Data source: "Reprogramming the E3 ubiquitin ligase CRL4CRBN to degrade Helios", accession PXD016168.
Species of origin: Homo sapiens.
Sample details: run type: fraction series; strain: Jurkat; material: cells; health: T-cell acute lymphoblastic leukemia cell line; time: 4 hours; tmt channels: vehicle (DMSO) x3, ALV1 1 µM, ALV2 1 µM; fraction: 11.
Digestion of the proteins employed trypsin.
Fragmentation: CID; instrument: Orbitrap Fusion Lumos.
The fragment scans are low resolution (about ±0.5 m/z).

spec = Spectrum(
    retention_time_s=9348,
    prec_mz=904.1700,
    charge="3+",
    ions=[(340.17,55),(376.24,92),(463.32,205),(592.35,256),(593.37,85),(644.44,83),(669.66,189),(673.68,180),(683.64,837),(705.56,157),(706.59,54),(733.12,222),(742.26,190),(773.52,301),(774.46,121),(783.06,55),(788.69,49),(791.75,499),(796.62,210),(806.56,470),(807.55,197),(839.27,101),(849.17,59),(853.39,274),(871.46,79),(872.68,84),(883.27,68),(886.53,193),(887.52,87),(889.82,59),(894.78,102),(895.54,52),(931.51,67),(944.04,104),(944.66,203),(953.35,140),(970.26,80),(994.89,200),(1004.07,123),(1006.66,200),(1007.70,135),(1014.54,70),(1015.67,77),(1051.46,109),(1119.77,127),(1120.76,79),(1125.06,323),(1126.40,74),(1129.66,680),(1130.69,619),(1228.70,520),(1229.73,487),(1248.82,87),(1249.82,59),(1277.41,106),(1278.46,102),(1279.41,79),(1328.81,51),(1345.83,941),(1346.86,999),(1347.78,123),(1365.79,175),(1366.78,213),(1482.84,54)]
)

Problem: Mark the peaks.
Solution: y1 +K(+229.16) 376.24, y2 +S 463.32, y3 +E 592.35, y4 +I 705.56, y5 +T 806.56, y7 +TV 1006.66, y8 +L 1119.77, y9 +E 1248.82, y10 +P 1345.83, y10²⁺ 673.68, y11 +H 1482.84, y11²⁺ 742.26, y12²⁺ +V 791.75, y13²⁺ +D 849.17, y18²⁺ 1126.40, b4 644.44, b5 +E 773.52, b6 +L 886.53, b7 +Q 1014.54, b8 +D 1129.66, b9 +V 1228.70, b10 +H 1365.79, b10²⁺ 683.64, b12²⁺ +PE 796.62, b13²⁺ +L 853.39, b15²⁺ +TV 953.35, b18²⁺ +TIE 1125.06, y10-NH3 1328.81, y11-H2O²⁺ 733.12, b15-H2O²⁺ 944.04, y3+i 593.37, y4+i 706.59, b5+i 774.46, y5+i 807.55, b6+i 887.52, y7+i 1007.70, y8+i 1120.76, b9+i 1229.73, y9+i 1249.82, y10+i 1346.86

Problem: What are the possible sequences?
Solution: (+229.16)-TEALELQDVHPELTVTIESK(+229.16)
Estimated confidence: 0.99

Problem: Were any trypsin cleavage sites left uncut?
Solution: No, none.

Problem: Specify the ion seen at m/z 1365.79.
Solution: Ion b10 is the peak at m/z 1365.79: the first 10 residues (TEALELQDVH), charge 1+.

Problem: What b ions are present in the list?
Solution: b4, b5, b6, b7, b8, b9, b10, b12, b13, b15 and b18.